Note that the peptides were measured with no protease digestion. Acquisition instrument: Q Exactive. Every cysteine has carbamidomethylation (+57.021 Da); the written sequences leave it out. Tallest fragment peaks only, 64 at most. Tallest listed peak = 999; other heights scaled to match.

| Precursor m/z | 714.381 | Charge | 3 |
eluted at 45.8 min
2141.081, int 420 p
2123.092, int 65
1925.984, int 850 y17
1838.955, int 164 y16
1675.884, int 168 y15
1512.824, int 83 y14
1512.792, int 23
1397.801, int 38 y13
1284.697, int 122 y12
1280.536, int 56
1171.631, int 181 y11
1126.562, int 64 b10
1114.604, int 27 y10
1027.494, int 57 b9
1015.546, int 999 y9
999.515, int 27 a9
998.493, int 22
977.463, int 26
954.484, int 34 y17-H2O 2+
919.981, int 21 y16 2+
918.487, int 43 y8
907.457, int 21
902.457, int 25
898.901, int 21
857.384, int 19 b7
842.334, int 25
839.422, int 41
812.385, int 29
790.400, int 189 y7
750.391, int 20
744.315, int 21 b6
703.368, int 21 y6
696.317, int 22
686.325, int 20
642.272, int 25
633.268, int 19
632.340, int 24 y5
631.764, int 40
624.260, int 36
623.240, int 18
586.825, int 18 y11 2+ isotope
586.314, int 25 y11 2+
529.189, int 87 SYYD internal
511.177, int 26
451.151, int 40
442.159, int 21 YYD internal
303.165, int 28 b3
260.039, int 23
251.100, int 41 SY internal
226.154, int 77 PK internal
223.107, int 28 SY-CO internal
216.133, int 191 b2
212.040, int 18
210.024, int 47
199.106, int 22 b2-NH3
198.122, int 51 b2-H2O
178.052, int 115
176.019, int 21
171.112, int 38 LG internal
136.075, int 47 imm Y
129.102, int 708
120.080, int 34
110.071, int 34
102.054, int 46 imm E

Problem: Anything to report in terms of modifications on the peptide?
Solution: The answer is no.

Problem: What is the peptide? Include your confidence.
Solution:
1. SKSYYDILGVPKSASERQI (confidence 0.99)

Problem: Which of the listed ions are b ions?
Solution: b2, b3, b6, b7, b9 and b10.

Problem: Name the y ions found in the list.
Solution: y5, y6, y7, y8, y9, y10, y11, y12, y13, y14, y15, y16 and y17.

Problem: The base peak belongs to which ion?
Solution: m/z 1015.546, ion y9, the last 9 residues (PKSASERQI), charge 1+.